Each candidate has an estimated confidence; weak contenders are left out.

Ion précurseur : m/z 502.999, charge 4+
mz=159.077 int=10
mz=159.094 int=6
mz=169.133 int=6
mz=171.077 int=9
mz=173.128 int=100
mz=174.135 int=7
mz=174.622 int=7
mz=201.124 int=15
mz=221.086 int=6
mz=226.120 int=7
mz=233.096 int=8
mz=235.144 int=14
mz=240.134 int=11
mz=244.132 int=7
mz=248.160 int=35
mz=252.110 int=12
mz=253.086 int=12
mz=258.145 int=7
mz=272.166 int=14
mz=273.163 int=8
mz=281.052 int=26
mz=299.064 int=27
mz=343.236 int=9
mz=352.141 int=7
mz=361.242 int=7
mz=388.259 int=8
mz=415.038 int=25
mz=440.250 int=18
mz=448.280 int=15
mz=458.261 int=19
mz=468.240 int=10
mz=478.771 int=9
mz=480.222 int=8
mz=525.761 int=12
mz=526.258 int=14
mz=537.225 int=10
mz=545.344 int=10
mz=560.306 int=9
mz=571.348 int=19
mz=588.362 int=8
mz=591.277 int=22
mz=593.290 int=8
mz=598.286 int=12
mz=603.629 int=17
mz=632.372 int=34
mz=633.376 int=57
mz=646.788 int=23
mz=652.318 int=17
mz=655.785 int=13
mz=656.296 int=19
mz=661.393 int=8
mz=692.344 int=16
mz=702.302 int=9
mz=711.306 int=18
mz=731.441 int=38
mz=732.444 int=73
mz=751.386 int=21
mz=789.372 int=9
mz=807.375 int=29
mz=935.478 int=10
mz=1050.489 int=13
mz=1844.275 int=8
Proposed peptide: SLKELQEMDKDDESLTK, probability 99%
Mods: none; Formula: C83H141N21O34S; Explained intensity: 45%; Backbone bonds with an ion: 12 of 16; Protein's organism: Mus musculus; Measured neutral mass: 2007.967 Da; Stretches of unproven order: S1-L2, K3-E4, D12-E13, T16-K17
Annotation:
ion	m/z
a2	173.128
b2	201.124
KE-H2O internal	240.134
DK internal	244.132
y2	248.160
KE internal	258.145
y3-H2O	343.236
y3	361.242
b4-H2O	440.250
y4	448.280
b4	458.261
y8 2+	468.240
y12 3+	480.222
y9 2+	525.761
b5	571.348
y10 2+	591.277
b10-NH3 2+	593.290
y15 3+	603.629
y11-H2O 2+	646.788
y11 2+	655.785
y6	692.344
y12-NH3 2+	711.306
y7-H2O	789.372
y7	807.375
y8	935.478
y9	1050.489

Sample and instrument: This sample is of Mus musculus origin. Enzyme used for proteolysis: trypsin. Spectra from Orbitrap Exploris 480, fragmentation method HCD.